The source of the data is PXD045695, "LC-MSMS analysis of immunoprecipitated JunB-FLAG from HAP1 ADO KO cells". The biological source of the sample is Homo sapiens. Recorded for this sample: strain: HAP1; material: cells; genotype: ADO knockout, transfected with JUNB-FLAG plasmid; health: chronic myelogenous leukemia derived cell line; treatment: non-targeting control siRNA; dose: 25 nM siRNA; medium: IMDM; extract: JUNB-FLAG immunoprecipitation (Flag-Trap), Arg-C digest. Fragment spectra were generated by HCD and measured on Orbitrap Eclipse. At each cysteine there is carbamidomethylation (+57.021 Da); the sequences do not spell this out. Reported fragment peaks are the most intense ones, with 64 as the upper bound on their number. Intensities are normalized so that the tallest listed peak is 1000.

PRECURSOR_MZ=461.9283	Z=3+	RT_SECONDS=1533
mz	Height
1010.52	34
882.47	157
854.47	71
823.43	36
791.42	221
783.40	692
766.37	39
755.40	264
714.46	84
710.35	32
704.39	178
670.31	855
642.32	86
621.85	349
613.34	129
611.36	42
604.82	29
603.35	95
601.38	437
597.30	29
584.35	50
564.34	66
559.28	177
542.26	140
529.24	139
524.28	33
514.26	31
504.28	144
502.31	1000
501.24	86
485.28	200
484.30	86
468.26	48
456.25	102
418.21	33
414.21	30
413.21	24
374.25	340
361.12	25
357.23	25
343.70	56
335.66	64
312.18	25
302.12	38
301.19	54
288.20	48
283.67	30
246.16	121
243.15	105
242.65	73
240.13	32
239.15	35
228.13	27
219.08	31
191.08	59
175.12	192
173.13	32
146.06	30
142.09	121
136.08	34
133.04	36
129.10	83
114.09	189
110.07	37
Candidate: (ac)-VDREQLVQKAR (99%)
Cleavages seen: 10 of 10
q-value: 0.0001
Source protein: 14-3-3 protein gamma (YWHAG, P61981)
Location: 2-12
Precursor neutral mass: 1382.763 Da
Peak labels: a1 (114.09), b1 (142.09), y1 (175.12), internal-VQ (228.13), y4-NH3++ (243.15), y2 (246.16), y5++ (301.19), b5++ (335.66), y3-NH3 (357.23), y3 (374.25), b3 (413.21), internal-REQ (414.21), precursor-NH3+++ (456.25), y4-H2O (484.30), y4-NH3 (485.28), y4 (502.31), a4 (514.26), internal-DREQ (529.24), b4 (542.26), y9++ (564.34), y5-NH3 (584.35), y5 (601.38), y10-NH3++ (613.34), y10++ (621.85), a5 (642.32), b5 (670.31), y6 (714.46), a6 (755.40), b6-NH3 (766.37), b6 (783.40), a7 (854.47), b7 (882.47), b8 (1010.52)
Likely also present: MSTVSELR (2+, m/z 461.74): b2 (219.08), y2 (288.20), y4 (504.28), y5 (603.35), y6 (704.39), y7 (791.42)